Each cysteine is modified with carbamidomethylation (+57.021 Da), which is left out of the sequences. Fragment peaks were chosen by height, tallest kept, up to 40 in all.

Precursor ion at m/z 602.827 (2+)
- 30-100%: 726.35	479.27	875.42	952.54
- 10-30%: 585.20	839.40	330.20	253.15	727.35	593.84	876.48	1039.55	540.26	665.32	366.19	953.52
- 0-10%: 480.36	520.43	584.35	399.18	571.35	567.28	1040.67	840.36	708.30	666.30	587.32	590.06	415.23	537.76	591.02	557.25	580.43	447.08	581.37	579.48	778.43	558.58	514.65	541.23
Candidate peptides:
1. TDIPLGEIISF: high
Modified residues: none
Formula: C56H89N11O18
Theoretical neutral mass: 1203.6387 Da
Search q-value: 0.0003
From protein: Acid ceramidase (ASAH1, Q13510)
Protein positions: 123-133
Organism: Homo sapiens
Observed mass: 1203.639 Da
Identified fragments: 253.15 (y2), 366.19 (y3), 479.27 (y4), 665.32 (y6), 778.43 (y7), 875.42 (y8), 330.20 (b3), 540.26 (b5), 726.35 (b7), 839.40 (b8), 952.54 (b9), 1039.55 (b10), 708.30 (b7-H2O), 399.18 (a4), 593.84 (precursor-H2O++), 480.36 (y4 M+1), 541.23 (b5 M+1), 666.30 (y6 M+1), 727.35 (b7 M+1), 840.36 (b8 M+1), 876.48 (y8 M+1), 953.52 (b9 M+1), 1040.67 (b10 M+1)

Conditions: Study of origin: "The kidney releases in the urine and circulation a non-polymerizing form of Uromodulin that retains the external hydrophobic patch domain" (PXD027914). The sample was taken from Homo sapiens. Conditions of this sample: method: Orbitrap Fusion Lumos, chymotrypsin digest, CID. Proteins were cut into peptides with chymotrypsin. Fragmentation was carried out by CID. Low-resolution MS/MS; allow 0.5 m/z on fragment masses.